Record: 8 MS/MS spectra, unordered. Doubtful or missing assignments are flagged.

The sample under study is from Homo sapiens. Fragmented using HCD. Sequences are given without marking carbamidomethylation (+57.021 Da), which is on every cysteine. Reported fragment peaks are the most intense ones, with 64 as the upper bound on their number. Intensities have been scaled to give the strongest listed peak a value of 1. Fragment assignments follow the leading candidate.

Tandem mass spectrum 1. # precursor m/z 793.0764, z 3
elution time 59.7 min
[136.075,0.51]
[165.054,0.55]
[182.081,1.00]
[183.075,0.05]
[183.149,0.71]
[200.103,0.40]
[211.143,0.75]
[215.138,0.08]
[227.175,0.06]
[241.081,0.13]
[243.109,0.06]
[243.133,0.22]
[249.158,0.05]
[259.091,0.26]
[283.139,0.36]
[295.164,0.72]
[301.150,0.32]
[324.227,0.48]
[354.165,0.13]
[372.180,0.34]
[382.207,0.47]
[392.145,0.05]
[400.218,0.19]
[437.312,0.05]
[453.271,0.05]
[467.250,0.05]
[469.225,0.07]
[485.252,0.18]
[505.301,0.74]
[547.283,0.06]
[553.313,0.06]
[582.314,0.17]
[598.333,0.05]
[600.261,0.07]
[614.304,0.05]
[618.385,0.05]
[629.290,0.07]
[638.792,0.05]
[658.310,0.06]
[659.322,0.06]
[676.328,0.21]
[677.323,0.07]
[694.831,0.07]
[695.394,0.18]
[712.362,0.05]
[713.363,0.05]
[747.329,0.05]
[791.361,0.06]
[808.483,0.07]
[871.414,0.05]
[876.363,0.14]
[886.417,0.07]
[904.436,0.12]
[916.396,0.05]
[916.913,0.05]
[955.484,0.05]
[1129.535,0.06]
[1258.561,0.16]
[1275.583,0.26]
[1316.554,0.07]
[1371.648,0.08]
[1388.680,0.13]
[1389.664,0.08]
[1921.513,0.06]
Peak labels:
- 182.081: y1 +Y
- 295.164: y2 +L
- 505.301: y4 +PI
- 618.385: y5 +L
- 200.103: b2 +AQ
- 301.150: b3 +T
- 400.218: b4 +V
- 547.283: b5 +F
- 676.328: b6 +E
- 791.361: b7 +D
- 904.436: b8 +L
- 1275.583: b11 +NQE
- 183.075: b2-NH3
- 283.139: b3-H2O
- 382.207: b4-H2O
- 1258.561: b11-NH3
- 1371.648: b12-NH3
- 183.149: int. LP-CO
- 211.143: int. LP
- 215.138: int. EL-CO
- 227.175: int. LL
- 241.081: int. EE-H2O
- 243.109: int. NQ
- 243.133: int. EL
- 259.091: int. EE
- 324.227: int. LPI
- 392.145: int. FED
- 437.312: int. LPIL
- 453.271: int. ELPI
- 469.225: int. EELP
- 136.075: Imm-Y
Hits:
1) AQTVFEDLNQELLEELPILY	99%
PTMs: none | Error: -1.1 ppm | Intensity explained: 73% | Species: Homo sapiens

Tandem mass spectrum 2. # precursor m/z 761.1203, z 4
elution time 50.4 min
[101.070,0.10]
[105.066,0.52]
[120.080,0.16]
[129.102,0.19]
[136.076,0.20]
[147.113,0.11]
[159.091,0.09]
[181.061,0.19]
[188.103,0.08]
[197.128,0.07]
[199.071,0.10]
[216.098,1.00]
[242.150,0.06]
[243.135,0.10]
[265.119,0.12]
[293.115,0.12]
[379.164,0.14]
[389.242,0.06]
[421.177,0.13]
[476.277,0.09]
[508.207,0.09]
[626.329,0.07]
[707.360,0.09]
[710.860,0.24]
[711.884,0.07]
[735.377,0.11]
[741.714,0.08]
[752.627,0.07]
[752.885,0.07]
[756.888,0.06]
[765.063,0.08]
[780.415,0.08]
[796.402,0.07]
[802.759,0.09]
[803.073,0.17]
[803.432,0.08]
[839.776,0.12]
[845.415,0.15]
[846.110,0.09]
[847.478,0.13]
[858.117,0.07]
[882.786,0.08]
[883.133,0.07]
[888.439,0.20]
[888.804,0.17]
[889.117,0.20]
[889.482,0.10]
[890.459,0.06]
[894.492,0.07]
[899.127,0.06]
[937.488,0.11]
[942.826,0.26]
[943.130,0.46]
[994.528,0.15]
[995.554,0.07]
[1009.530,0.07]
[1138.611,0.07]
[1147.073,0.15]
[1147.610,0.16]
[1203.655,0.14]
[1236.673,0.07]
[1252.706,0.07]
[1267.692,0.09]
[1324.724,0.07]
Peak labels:
- 389.242: y3 +KEL
- 476.277: y4 +S
- 994.528: y8
- 626.329: y10^2 +AW
- 1147.073: y19^2
- 765.063: y19^3
- 802.759: y20^3 +L
- 888.439: y22^3 +EQ
- 216.098: b2 +SQ
- 379.164: b3 +Y
- 508.207: b4 +E
- 243.135: y2-H2O
- 199.071: b2-NH3
- 188.103: a2
- 421.177: int. QYE
- 101.070: Imm-Q
- 120.080: Imm-F
- 136.076: Imm-Y
- 159.091: Imm-W
Hits:
1) SQYEQLAEQNRKDAEAWFNEKSKEL	90%
PTMs: none | Error: -0.2 ppm | Intensity explained: 36% | Species: Homo sapiens

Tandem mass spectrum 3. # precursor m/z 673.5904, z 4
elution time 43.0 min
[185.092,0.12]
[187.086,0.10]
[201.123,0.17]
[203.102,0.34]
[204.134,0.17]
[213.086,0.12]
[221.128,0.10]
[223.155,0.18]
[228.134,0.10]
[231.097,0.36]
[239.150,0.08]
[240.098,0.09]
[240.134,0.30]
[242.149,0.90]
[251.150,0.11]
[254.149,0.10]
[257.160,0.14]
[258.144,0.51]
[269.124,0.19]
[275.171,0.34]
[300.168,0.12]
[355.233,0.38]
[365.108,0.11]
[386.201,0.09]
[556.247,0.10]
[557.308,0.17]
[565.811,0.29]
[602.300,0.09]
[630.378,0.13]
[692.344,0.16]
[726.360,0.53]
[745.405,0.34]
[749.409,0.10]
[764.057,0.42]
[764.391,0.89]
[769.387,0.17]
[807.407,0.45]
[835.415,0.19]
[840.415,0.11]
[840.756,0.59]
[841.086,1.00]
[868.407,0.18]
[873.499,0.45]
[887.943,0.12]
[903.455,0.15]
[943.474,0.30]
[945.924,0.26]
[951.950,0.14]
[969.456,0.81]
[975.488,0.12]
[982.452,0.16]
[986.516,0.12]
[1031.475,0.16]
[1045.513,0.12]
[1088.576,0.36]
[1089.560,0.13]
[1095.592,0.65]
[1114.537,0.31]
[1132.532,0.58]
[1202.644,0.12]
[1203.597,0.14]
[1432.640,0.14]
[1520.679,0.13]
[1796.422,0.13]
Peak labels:
- 275.171: y2 +QK
- 630.378: y5 +LLE
- 745.405: y6 +D
- 873.499: y7 +K
- 1088.576: y9 +SQ
- 1202.644: y10 +N
- 726.360: y18^3
- 764.057: y19^3 +L
- 840.756: y21^3 +TE
- 257.160: y2-H2O
- 258.144: y2-NH3
- 386.201: y3-H2O
- 254.149: b3-H2O
- 764.391: y19^3 iso1
- 841.086: y21^3 iso1
Hits:
1) AVTELGRPDAEYWNSQKDLLEQK as its M+1 isotope	50%
2) AVTELGRPDAEYWN[Deamidated]SQKDLLEQK	30%
3) AVTELGRPDAEYWNSQ[Deamidated]KDLLEQK	10%

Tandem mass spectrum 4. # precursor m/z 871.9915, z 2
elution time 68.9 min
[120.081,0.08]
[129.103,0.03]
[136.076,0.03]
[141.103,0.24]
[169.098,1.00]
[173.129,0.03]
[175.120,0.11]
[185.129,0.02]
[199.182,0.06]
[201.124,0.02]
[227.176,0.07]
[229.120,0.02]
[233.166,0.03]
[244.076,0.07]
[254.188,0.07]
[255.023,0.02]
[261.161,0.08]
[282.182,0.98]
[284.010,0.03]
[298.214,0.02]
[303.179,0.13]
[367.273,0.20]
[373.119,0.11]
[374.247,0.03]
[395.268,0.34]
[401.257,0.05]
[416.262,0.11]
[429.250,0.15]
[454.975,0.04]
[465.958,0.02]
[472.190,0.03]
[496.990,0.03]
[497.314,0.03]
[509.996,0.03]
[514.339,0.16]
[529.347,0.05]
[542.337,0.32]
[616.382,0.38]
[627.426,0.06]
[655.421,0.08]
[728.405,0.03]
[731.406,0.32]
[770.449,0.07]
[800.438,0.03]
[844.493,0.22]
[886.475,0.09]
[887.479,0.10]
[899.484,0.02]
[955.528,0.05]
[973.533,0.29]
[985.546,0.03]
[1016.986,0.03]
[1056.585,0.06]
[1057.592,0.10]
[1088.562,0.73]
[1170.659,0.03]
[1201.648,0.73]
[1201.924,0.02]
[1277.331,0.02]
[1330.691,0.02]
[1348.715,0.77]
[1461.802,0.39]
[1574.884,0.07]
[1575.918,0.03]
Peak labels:
- 175.120: y1 +R
- 303.179: y3 +GA
- 416.262: y4 +L
- 529.347: y5 +I
- 616.382: y6 +S
- 731.406: y7 +D
- 844.493: y8 +I
- 973.533: y9 +E
- 1088.562: y10 +D
- 1201.648: y11 +L
- 1348.715: y12 +F
- 1461.802: y13 +L
- 1574.884: y14 +I
- 169.098: b2 +PA
- 282.182: b3 +I
- 395.268: b4 +L
- 542.337: b5 +F
- 655.421: b6 +L
- 770.449: b7 +D
- 899.484: b8 +E
- 955.528: y9-H2O
- 141.103: a2
- 254.188: a3
- 367.273: a4
- 514.339: a5
- 627.426: a6
- 173.129: int. SI-CO
- 185.129: int. AI
- 199.182: int. IL-CO
- 201.124: int. SI
- 227.176: int. IL
- 229.120: int. LD
- 233.166: int. LF-CO
- 261.161: int. LF
- 298.214: int. AIL
- 374.247: int. ILF
- 120.081: Imm-F
Hits:
1) PAILFLDEIDSILGAR	99%
PTMs: none | Error: +4.0 ppm | Intensity explained: 87% | Species: Homo sapiens
Likely interfering peptide: EAGAELLAVSAPALQGSR, 2+, precursor 870.48. Ions: y7 728.405, y9 886.475, y10 985.546, y11 1056.585

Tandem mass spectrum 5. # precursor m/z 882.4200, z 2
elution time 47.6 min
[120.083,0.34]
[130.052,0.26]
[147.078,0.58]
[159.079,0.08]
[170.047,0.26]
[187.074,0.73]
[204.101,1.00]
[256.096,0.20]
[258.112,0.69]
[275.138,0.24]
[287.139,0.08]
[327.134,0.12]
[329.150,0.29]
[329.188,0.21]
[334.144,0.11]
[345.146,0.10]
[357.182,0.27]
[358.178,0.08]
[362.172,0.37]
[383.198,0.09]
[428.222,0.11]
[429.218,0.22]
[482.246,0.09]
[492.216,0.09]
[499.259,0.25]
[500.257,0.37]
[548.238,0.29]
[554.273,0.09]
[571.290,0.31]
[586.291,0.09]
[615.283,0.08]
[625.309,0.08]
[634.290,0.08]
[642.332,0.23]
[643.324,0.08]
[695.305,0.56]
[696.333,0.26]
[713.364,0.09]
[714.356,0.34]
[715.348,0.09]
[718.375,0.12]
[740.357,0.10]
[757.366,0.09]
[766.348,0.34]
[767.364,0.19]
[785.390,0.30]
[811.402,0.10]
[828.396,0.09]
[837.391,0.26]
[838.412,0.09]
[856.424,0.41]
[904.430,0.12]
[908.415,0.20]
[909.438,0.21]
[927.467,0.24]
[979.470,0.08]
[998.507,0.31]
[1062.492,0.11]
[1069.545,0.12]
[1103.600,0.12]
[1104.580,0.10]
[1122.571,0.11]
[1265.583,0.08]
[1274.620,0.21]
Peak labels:
- 147.078: y1 +Q
- 204.101: y2 +G
- 275.138: y3 +A
- 362.172: y4 +S
- 548.238: y6 +GE
- 695.305: y7 +F
- 766.348: y8 +A
- 837.391: y9 +A
- 908.415: y10 +A
- 979.470: y11 +A
- 1265.583: y15
- 187.074: b2 +GE
- 258.112: b3 +A
- 357.182: b4 +V
- 428.222: b5 +A
- 499.259: b6 +A
- 586.291: b7 +S
- 714.356: b9 +GA
- 785.390: b10 +A
- 856.424: b11 +A
- 927.467: b12 +A
- 998.507: b13 +A
- 1069.545: b14 +A
- 130.052: y1-NH3
- 345.146: y4-NH3
- 625.309: b8-H2O
- 838.412: b11-H2O
- 159.079: a2
- 329.188: a4
- 287.139: int. AASG
- 334.144: int. FGE
- 120.083: Imm-F
Hits:
1) GEAVAASGAAAAAAFGESAGQ	99%
PTMs: none | Error: +7.5 ppm | Intensity explained: 66% | Species: Homo sapiens

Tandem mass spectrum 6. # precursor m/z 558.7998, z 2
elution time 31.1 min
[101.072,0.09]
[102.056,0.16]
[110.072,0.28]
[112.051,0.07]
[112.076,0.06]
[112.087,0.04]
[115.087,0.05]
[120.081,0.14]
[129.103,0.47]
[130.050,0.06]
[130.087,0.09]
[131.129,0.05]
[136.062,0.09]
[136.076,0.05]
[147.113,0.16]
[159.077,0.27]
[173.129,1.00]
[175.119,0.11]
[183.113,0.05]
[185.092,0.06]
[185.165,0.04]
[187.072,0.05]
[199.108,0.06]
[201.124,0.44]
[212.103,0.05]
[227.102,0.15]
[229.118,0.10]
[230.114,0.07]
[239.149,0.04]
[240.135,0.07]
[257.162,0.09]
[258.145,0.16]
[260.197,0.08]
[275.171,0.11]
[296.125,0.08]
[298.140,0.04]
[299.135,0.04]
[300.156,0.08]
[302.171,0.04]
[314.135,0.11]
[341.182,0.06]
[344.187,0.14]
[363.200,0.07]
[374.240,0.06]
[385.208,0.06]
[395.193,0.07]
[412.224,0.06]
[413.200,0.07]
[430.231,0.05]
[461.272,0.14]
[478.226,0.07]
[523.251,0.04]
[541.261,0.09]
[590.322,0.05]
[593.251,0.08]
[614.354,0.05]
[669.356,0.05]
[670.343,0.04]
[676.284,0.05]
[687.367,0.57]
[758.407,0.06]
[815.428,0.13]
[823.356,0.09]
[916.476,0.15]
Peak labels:
- 147.113: y1 +K
- 275.171: y2 +Q
- 374.240: y3 +V
- 461.272: y4 +S
- 687.367: y6 +PE
- 344.187: y6^2
- 758.407: y7 +A
- 815.428: y8 +G
- 916.476: y9 +T
- 201.124: b2 +SL
- 302.171: b3 +T
- 430.231: b5 +GA
- 129.103: y1-H2O
- 130.087: y1-NH3
- 257.162: y2-H2O
- 258.145: y2-NH3
- 669.356: y6-H2O
- 670.343: y6-NH3
- 183.113: b2-H2O
- 341.182: b4-H2O
- 412.224: b5-H2O
- 173.129: a2
- 159.077: int. TG
- 199.108: int. PE-CO
- 212.103: int. TGA-H2O
- 227.102: int. PE
- 230.114: int. TGA
- 296.125: int. PES-H2O
- 298.140: int. APE
- 314.135: int. PES
- 413.200: int. PESV
- 541.261: int. PESVQ
- 101.072: Imm-Q
- 102.056: Imm-E
Hits:
1) SLTGAPESVQK	99%
PTMs: none | Error: +2.5 ppm | Intensity explained: 71% | Species: Homo sapiens

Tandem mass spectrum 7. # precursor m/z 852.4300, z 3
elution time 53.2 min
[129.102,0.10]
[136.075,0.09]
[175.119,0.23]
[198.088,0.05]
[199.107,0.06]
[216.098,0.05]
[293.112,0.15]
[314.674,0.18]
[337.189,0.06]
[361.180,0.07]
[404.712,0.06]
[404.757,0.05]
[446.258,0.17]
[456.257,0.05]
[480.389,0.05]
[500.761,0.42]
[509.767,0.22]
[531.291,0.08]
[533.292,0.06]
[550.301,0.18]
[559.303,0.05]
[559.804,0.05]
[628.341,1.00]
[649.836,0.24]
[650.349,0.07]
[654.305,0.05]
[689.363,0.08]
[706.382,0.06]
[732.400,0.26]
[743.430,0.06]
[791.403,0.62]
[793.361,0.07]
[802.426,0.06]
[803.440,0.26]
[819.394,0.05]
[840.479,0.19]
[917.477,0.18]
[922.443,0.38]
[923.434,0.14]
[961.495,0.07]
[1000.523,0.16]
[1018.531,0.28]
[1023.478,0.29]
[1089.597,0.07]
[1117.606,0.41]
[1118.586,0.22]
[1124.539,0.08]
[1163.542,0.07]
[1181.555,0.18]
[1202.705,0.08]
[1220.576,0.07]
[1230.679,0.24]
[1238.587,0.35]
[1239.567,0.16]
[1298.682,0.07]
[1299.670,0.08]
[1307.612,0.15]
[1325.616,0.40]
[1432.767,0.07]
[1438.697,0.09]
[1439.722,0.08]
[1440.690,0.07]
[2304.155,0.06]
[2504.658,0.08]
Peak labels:
- 175.119: y1 +R
- 361.180: y3 +AD
- 531.291: y5 +GI
- 628.341: y6 +P
- 314.674: y6^2
- 791.403: y7 +Y
- 922.443: y8 +M
- 1023.478: y9 +T
- 1124.539: y10 +T
- 1181.555: y11 +G
- 1238.587: y12 +G
- 1325.616: y13 +S
- 1438.697: y14 +L
- 456.257: y4-H2O
- 1163.542: y11-H2O
- 1220.576: y12-H2O
- 1307.612: y13-H2O
- 654.305: y13-H2O^2
- 1299.670: b11-H2O
- 650.349: b11-H2O^2
- 198.088: int. GGT-H2O
- 216.098: int. GGT
- 136.075: Imm-Y
Hits:
1) [Carbamyl]-RKDLYANNVLSGGTTMYPGIADR	99%
PTMs: carbamylation on the N-terminus | Error: +3.3 ppm | Intensity explained: 46%

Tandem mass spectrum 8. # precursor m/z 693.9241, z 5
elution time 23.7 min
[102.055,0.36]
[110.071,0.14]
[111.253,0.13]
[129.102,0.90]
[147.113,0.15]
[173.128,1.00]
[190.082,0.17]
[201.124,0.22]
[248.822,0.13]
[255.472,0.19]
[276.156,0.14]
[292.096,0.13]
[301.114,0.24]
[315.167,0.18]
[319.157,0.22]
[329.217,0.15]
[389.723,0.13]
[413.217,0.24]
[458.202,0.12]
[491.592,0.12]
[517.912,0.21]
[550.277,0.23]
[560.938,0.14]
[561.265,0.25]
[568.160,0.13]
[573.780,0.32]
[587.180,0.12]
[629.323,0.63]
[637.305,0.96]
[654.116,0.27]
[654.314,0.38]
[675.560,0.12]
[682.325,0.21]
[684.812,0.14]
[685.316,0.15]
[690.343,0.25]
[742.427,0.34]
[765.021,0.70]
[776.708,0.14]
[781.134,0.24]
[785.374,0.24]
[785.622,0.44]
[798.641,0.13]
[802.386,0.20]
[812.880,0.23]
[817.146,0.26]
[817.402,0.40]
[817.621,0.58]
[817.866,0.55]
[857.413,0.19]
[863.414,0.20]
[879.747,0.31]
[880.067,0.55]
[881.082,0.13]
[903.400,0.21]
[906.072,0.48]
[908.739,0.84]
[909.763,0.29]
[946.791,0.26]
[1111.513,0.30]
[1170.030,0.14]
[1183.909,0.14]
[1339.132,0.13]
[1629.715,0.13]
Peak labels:
- 147.113: y1 +K
- 276.156: y2 +E
- 413.217: y3 +H
- 550.277: y4 +H
- 637.305: y5 +S
- 319.157: y5^2
- 517.912: y13^3
- 908.739: y23^3
- 201.124: b2 +SL
- 329.217: b3 +K
- 629.323: b6 +N[Deamidated]GQ
- 315.167: b6^2
- 776.708: b20^3
- 906.072: b24^3
- 129.102: y1-H2O
- 173.128: a2
- 301.114: int. N[Deamidated]GQ
- 102.055: Imm-E
- 110.071: Imm-H
Hits:
1) SLKN[Deamidated]GQISSEEPKQEEEREQGSDEISHHEK	80%
2) SLKNGQ[Deamidated]ISSEEPKQEEEREQGSDEISHHEK	10%
These differ only in where the modification sits.
Species: Homo sapiens